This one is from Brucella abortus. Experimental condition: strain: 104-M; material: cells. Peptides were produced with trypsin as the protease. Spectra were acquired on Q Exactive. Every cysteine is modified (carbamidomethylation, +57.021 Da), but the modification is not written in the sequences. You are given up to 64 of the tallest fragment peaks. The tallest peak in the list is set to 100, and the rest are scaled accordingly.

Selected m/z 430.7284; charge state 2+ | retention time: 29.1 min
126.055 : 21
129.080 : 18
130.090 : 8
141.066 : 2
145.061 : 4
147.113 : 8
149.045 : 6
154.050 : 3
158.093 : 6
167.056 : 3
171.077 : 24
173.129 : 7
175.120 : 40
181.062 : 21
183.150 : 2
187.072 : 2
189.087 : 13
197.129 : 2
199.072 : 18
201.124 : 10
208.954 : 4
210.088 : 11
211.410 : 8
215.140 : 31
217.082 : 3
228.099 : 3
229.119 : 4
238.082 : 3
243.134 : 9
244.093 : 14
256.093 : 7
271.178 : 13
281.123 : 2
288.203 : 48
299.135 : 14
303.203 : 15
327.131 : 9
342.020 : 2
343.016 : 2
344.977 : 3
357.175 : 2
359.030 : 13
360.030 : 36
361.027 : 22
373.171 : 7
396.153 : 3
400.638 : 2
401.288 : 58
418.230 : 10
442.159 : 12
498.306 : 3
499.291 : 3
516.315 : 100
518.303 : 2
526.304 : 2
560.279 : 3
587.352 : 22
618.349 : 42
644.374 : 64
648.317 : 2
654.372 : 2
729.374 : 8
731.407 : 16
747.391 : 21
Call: ESGADILR
Confidence: 0.99
Modifications: none
Share of listed intensity explained: 53%
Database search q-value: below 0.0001
Protein: Isoleucine--tRNA ligase (ileS, P0C123)
Location: 661-668
Neutral mass: 859.442 Da
Peak identities: 175.120 y1 | 288.203 y2 | 401.288 y3 | 516.315 y4 | 587.352 y5 | 644.374 y6 | 731.407 y7 | 217.082 b2 | 158.093 y1-NH3 | 271.178 y2-NH3 | 498.306 y4-H2O | 499.291 y4-NH3 | 199.072 b2-H2O | 256.093 b3-H2O | 327.131 b4-H2O | 442.159 b5-H2O | 189.087 a2 | 145.061 internal SG | 187.072 internal AD | 201.124 internal DI-CO | 229.119 internal DI | 244.093 internal GAD | 357.175 internal GADI
Another precursor seems to contribute: LESIDGVK, 2+, precursor 430.74. Ions: 147.113 y1 | 243.134 b2 | 303.203 y3 | 418.230 y4 | 618.349 y6 | 747.391 y7